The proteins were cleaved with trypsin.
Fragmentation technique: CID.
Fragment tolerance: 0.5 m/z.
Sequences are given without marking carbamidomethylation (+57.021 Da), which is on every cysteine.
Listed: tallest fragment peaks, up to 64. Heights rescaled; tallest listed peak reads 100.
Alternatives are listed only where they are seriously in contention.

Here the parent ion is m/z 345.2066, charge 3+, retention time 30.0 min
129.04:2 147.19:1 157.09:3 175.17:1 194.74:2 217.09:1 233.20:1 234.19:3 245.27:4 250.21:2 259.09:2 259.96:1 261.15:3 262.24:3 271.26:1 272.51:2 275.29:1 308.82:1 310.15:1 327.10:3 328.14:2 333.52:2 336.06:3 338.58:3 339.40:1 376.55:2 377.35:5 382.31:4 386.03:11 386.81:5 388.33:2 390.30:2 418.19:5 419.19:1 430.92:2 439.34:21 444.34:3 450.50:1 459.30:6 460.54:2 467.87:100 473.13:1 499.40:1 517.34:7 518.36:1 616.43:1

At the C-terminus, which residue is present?
Lysine, K.

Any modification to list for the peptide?
Negative.

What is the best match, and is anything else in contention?
#1 VGNFVEIKK (0.99)

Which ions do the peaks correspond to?
157.09 b2, 382.31 y6 2+, 418.19 b4, 419.19 b4 iso1, 439.34 y7 2+, 444.34 b8 2+, 467.87 y8 2+

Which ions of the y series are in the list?
y6, y7 and y8.

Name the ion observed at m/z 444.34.
Identity of m/z 444.34: b8 2+ - the first 8 residues (VGNFVEIK), charge 2+.